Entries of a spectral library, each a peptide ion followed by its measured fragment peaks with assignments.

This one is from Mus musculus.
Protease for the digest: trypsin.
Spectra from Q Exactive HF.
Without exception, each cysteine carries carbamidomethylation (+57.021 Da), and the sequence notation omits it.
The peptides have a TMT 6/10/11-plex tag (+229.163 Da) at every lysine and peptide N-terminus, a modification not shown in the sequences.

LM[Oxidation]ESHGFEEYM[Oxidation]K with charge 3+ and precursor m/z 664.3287
102.056 <9> E immonium / 110.072 <80> H immonium / 120.081 <16> F immonium / 136.076 <11> Y immonium
175.119 <14> / 176.160 <7> / 177.103 <10> / 188.160 <8>
230.171 <100> cleaved tag / 273.213 <8> / 301.244 <9> / 315.260 <11> a1
338.183 <16> / 339.692 <13> / 343.255 <14> b1 / 345.197 <8>
371.692 <22> / 376.219 <17> / 376.277 <49> y1 / 390.217 <13>
408.219 <12> / 418.728 <20> / 422.216 <11> b5²⁺ / 450.727 <14> b6²⁺
459.314 <28> y2-CH4SO / 478.265 <11> / 480.315 <8> / 505.321 <8>
555.336 <18> b3-CH4SO / 557.307 <9> / 614.372 <8> / 619.333 <9> b3
622.378 <21> y3-CH4SO / 624.354 <7> / 634.363 <7> / 642.368 <28> b4-CH4SO
706.366 <14> b4 / 751.424 <19> y4-CH4SO / 880.463 <12> y5-CH4SO / 1084.555 <8> y7-CH4SO
Confidence: 0.99

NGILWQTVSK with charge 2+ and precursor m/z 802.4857
159.092 <13> W immonium / 173.150 <8> / 175.157 <5> / 176.160 <7>
186.153 <7> / 188.160 <9> / 212.104 <5> / 230.171 <100> cleaved tag
247.197 <4> / 276.167 <5> / 315.145 <4> int WQ / 316.219 <9> a1
344.213 <27> b1 / 373.240 <12> a2 / 376.276 <27> y1 / 401.235 <66> b2
408.753 <8> / 463.309 <38> y2 / 469.297 <6> / 486.325 <47> a3
497.294 <4> b3-NH3 / 501.325 <5> / 513.336 <5> / 514.320 <65> b3
562.377 <13> y3 / 599.407 <6> a4 / 610.377 <5> b4-NH3 / 627.404 <41> b4
663.426 <18> y4 / 773.472 <5> y5-H2O / 774.461 <7> y5-NH3 / 785.489 <8> a5
791.485 <11> y5 / 813.484 <12> b5 / 941.541 <12> b6 / 977.563 <11> y6
1042.592 <5> b7 / 1090.651 <7> y7 / 1447.832 <4> / 1449.836 <4>
Confidence: 0.99

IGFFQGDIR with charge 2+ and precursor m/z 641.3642
101.072 <7> Q immonium / 110.072 <23> / 112.087 <4> R-NH3 immonium / 116.071 <5>
120.081 <52> F immonium / 136.076 <12> / 156.114 <9> / 158.093 <8> y1-NH3
173.150 <4> / 175.119 <45> y1 / 176.160 <5> / 186.153 <5>
188.160 <5> / 214.078 <4> / 230.171 <83> cleaved tag / 271.177 <14> y2-NH3
276.134 <5> int FQ / 288.204 <100> y2 / 301.115 <5> int QGD / 315.260 <22> a1
343.255 <22> b1 / 360.282 <4> / 376.277 <11> / 400.277 <14> b2
471.313 <12> / 488.342 <4> / 519.350 <13> a3 / 546.347 <5>
547.345 <26> b3 / 588.356 <5> / 599.374 <9> / 666.418 <5> a4
694.415 <12> b4 / 822.471 <4> b5 / 939.472 <8> y8 / 994.522 <14> b7
1123.586 <4> / 1124.593 <8> / 1126.600 <5> / 1127.598 <6>
Confidence: 0.99